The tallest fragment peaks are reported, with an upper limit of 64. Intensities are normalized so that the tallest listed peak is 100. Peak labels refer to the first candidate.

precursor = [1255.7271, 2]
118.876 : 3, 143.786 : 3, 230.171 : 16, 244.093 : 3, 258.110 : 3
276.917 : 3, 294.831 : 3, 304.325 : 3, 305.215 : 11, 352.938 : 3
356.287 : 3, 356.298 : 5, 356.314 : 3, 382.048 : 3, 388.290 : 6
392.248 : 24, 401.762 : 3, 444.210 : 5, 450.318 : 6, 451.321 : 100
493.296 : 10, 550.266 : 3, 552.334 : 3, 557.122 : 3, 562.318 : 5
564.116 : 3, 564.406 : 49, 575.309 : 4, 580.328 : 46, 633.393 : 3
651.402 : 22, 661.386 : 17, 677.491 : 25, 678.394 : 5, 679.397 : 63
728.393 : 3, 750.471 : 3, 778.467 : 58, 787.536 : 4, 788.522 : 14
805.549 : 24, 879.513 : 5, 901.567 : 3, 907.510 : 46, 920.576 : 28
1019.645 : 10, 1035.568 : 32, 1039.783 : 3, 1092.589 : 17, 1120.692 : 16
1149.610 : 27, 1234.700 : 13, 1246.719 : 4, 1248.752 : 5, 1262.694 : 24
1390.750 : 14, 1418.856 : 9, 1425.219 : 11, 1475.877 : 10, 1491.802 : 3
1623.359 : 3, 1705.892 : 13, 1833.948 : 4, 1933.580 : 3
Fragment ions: y(1) +K(tmtpro) = 451.321, y(2) +I = 564.406, y(3) +L = 677.491, y(4) +Q = 805.549, y(5) +D = 920.576, y(6) +V = 1019.645, y(7) +T = 1120.692, y(8) +Q = 1248.752, y(10) +GI = 1418.856, y(11) +G = 1475.877, b(1) +(tmtpro)-S = 392.248, b(2) +T = 493.296, b(3) +S = 580.328, b(4) +V = 679.397, b(5) +V = 778.467, b(6) +E = 907.510, b(7) +Q = 1035.568, b(8) +G = 1092.589, b(9) +G = 1149.610, b(10) +I = 1262.694, b(11) +Q = 1390.750, b(12) +T = 1491.802, b(14) +VD = 1705.892, b(15) +Q = 1833.948, y(4)-H2O = 787.536, y(4)-NH3 = 788.522, b(3)-H2O = 562.318, b(4)-H2O = 661.386, a(3) = 552.334, a(4) = 651.402, a(5) = 750.471, a(6) = 879.513, a(10) = 1234.700, parent-H2O^2 = 1246.719, internal DQ = 244.093, internal EQ = 258.110, internal QTVD = 444.210, cleaved tag = 305.215
Ranking:
- (tmtpro)-STSVVEQGGIQTVDQLIK(tmtpro) (0.99)
Molecular formula: C97[13C]14H190N24[15N]4O36
Calculated mass: 2509.4249 Da
Share of listed intensity explained: 88%
Taxon: Mus musculus

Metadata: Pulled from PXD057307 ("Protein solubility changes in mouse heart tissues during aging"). The sample under study is from Mus musculus. Enzyme used for proteolysis: trypsin. Instrument = Q Exactive HF; fragmentation = HCD.